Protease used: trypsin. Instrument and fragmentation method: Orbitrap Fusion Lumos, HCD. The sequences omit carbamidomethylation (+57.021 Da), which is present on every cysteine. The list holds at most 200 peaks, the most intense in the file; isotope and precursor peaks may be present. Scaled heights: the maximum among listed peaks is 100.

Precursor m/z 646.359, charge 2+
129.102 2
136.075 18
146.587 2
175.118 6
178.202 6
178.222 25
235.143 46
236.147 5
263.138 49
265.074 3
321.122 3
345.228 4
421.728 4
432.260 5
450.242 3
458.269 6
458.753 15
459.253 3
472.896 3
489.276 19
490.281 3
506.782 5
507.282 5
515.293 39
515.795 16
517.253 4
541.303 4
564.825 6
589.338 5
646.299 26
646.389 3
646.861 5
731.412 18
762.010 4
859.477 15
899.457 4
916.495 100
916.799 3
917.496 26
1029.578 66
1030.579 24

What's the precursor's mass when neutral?
1290.703 Da, obtained as 2 × (m/z − 1.00728).

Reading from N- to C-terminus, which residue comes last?
Residue: arginine (R).

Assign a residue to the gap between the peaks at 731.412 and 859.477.
With a residue mass of 128.059, glutamine (Q) matches the gap of 128.065.

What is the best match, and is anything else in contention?
YVIGQK[GG]GSGIR (confidence 99%)

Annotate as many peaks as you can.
[(136.075, "imm(Y)"), (175.118, "y1"), (235.143, "a2"), (236.147, "a2 isotope"), (263.138, "b2"), (345.228, "y3"), (421.728, "b7-H2O++"), (432.260, "y4"), (450.242, "y8-NH3++"), (458.753, "y8++"), (459.253, "y8++ isotope"), (489.276, "y5"), (490.281, "y5 isotope"), (506.782, "y9-NH3++"), (507.282, "y9-NH3++ isotope"), (515.293, "y9++"), (515.795, "y9++ isotope"), (564.825, "y10++"), (731.412, "y6"), (859.477, "y7"), (899.457, "y8-NH3"), (916.495, "y8"), (917.496, "y8 isotope"), (1029.578, "y9"), (1030.579, "y9 isotope")]

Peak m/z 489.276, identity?
The ion y5 accounts for m/z 489.276: the last 5 residues (GSGIR), charge 1+.

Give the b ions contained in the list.
b2.